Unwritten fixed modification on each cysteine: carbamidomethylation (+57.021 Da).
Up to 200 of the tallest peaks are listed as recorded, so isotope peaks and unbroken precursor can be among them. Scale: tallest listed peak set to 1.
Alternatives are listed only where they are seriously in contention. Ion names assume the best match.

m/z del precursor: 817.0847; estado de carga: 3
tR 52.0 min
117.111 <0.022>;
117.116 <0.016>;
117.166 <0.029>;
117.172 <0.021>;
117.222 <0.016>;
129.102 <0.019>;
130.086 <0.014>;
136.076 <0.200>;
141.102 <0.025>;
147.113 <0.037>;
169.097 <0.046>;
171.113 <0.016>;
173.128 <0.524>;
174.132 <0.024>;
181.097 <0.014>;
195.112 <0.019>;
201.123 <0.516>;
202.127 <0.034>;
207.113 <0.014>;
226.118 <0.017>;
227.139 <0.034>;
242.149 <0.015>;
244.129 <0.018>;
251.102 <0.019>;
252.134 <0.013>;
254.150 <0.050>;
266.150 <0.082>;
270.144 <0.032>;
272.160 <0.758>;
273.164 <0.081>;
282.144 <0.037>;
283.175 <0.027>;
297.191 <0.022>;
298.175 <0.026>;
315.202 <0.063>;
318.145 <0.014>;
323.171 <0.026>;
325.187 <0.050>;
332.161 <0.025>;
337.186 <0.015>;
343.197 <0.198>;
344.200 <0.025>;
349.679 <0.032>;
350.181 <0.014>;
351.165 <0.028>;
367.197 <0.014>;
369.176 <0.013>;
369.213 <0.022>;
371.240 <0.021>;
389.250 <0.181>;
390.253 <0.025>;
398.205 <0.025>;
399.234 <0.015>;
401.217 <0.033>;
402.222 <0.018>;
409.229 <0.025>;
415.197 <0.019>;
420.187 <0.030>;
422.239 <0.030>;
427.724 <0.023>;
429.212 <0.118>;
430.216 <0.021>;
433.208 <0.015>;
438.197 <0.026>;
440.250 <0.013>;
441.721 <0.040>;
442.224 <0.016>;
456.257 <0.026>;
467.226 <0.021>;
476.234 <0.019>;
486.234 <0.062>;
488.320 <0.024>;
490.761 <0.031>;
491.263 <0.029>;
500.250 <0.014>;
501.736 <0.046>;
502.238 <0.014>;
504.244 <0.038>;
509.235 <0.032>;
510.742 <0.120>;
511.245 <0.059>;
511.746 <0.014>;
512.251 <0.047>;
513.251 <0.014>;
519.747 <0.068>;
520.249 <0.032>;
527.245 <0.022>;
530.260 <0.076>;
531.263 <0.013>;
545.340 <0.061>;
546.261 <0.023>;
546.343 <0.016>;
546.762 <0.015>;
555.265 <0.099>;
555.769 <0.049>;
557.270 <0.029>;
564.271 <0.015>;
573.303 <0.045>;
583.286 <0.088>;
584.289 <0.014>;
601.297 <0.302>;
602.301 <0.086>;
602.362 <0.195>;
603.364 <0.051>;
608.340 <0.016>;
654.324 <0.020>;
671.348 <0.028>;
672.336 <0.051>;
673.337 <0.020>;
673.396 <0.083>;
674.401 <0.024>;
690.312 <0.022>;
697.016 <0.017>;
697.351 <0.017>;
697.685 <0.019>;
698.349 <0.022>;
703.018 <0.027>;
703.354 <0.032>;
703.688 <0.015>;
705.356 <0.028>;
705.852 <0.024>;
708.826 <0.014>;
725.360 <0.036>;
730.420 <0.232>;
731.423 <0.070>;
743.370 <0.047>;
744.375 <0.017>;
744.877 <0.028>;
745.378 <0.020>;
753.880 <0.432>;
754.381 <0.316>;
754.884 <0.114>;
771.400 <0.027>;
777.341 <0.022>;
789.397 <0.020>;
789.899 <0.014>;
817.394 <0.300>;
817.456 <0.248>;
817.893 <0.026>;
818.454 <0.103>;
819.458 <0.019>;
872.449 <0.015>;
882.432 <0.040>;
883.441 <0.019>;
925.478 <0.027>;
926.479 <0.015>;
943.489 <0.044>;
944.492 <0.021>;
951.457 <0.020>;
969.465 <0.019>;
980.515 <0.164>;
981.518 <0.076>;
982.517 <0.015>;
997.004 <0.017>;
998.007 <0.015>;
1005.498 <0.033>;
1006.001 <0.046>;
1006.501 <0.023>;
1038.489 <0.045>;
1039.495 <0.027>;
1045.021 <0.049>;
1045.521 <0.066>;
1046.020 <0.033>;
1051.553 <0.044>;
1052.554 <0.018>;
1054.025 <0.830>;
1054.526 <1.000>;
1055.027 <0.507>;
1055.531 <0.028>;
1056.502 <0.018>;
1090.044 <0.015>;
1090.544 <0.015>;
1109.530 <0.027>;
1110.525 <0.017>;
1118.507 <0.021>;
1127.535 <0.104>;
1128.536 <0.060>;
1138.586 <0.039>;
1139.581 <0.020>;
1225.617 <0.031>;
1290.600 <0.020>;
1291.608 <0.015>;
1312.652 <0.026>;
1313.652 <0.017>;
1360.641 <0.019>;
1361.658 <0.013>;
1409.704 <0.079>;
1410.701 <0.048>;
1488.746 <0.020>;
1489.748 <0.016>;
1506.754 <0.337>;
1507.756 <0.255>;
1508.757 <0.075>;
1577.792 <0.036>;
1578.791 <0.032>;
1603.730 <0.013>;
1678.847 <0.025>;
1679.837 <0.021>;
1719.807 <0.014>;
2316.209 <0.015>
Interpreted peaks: 129.102 y1-H2O+, 130.086 y1-NH3+, 136.076 Imm-Y, 141.102 internal-AP-CO, 147.113 y1+, 169.097 internal-AP, 171.113 internal-VA, 173.128 a2+, 174.132 a2+ iso1, 195.112 internal-PP, 201.123 b2+, 202.127 b2+ iso1, 242.149 internal-VAA, 251.102 internal-YS, 252.134 internal-TAP-H2O, 254.150 b3-H2O+, 266.150 internal-APP, 270.144 internal-TAP, 272.160 b3+, 273.164 b3+ iso1, 282.144 internal-PPS, 315.202 a4+, 325.187 b4-H2O+, 332.161 internal-PAY, 337.186 internal-AAPP, 343.197 b4+, 344.200 b4+ iso1, 367.197 internal-TAPP, 369.176 internal-PPSS, 371.240 y2-H2O+, 389.250 y2+, 390.253 y2+ iso1, 399.234 internal-GVK(+114.04), 409.229 y8++, 422.239 b5-H2O+, 429.212 internal-PPAY, 430.216 internal-PPAY iso1, 433.208 internal-PAYT, 440.250 b5+, 456.257 internal-GGVK(+114.04), 488.320 y3+, 490.761 y9++, 491.263 y9++ iso1, 504.244 internal-PAYTA, 527.245 internal-PPSSSA, 530.260 internal-PPAYT, 531.263 internal-PPAYT iso1, 545.340 y4+, 546.343 y4+ iso1, 601.297 internal-PPAYTA, 602.301 internal-PPAYTA iso1, 602.362 y5+, 603.364 y5+ iso1, 608.340 b7+, 673.396 y6+, 674.401 y6+ iso1, 705.356 y14++, 705.852 y14++ iso1, 730.420 y7+, 731.423 y7+ iso1, 744.877 y15-H2O++, 745.378 y15-H2O++ iso1, 753.880 y15++, 754.381 y15++ iso1, 754.884 y15++ iso2, 771.400 b8+, 789.397 y16++, 789.899 y16++ iso1, 872.449 b9+, 925.478 b10-H2O+, 926.479 b10-H2O+ iso1, 943.489 b10+, 944.492 b10+ iso1, 980.515 y9+, 981.518 y9+ iso1, 982.517 y9+ iso2, 1005.498 y20++, 1006.001 y20++ iso1, 1006.501 y20++ iso2, 1045.021 y21-H2O++, 1045.521 y21-H2O++ iso1, 1046.020 y21-H2O++ iso2, 1051.553 y10+, 1052.554 y10+ iso1, 1054.025 y21++, 1054.526 y21++ iso1, 1055.027 y21++ iso2, 1055.531 y21++ iso3, 1138.586 y11+, 1139.581 y11+ iso1, 1225.617 y12+, 1312.652 y13+, 1313.652 y13+ iso1, 1409.704 y14+, 1410.701 y14+ iso1, 1488.746 y15-H2O+, 1489.748 y15-H2O+ iso1, 1506.754 y15+, 1507.756 y15+ iso1, 1508.757 y15+ iso2, 1577.792 y16+, 1578.791 y16+ iso1, 1678.847 y17+, 1679.837 y17+ iso1, 1719.807 b18+
Ranking: {"TVAAPPAYTAPPSSSAYSGAGGVK(+114.04)K": "99%"}
Mods: a diglycine remnant of ubiquitin on K24
Monoisotopic mass: 2448.2285 Da
Protein: Amphiphysin (A0A0F7SMS8)
Protein positions: 418-442
Organism: Phaffia rhodozyma
Measured neutral mass: 2448.232 Da

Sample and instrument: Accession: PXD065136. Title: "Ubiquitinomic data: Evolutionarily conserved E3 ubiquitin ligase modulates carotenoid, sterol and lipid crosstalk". The sample analysed here came from Phaffia rhodozyma. Recorded for this sample: strain: CBS 6938; genotype: wild type; material: cells; time: 12 h culture; extract: K-ε-GG ubiquitin remnant peptide enrichment. Enzyme used for proteolysis: trypsin. Instrument: Q Exactive HF-X, HCD.